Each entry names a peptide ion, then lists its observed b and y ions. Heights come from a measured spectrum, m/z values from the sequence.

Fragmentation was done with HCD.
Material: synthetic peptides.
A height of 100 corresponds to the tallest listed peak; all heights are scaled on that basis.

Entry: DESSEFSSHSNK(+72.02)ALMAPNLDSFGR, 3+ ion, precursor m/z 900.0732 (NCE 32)
175.119 100 y1, 232.140 3 y2, 245.077 16 b2, 453.227 18 y8^2, 466.241 26 y4,
488.746 4 y9^2, 554.266 18 y10^2, 581.268 18 y5, 646.327 6 y12^2, 694.352 24 y6,
704.287 34 b12^2, 739.805 19 b13^2, 782.284 5 b7, 796.347 9 b14^2, 808.395 4 y7,
905.448 85 y8, 915.452 4 y16^2, 976.485 63 y9, 1002.484 9 y18^2, 1076.018 4 y19^2,
1107.525 16 y10, 1207.450 1 b11, 1220.609 16 y11, 1291.646 1 y12, 1407.566 9 b12,
1478.603 2 b13, 1491.762 1 y13, 1591.687 4 b14

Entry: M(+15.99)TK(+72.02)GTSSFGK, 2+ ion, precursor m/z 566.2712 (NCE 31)
147.113 34 y1, 204.134 33 y2, 249.090 10 b2, 263.137 7 y5^2, 342.172 4 y7^2,
351.203 11 y3, 438.235 11 y4, 442.230 11 y8^2, 449.206 14 b3, 493.218 1 b9^2,
525.267 22 y5, 626.314 28 y6, 683.336 100 y7, 781.340 8 b7, 883.452 46 y8,
984.500 10 y9

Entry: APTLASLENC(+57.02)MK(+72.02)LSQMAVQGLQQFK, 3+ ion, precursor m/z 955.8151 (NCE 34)
147.113 70 y1, 169.097 24 b2, 270.145 48 b3, 294.181 51 y2, 383.229 51 b4,
422.240 26 y3, 454.266 24 b5, 550.298 41 y4, 720.404 100 y6, 848.462 49 y7,
947.531 62 y8, 1018.568 100 y9, 1149.609 58 y10, 1364.699 38 y12, 1477.783 35 y13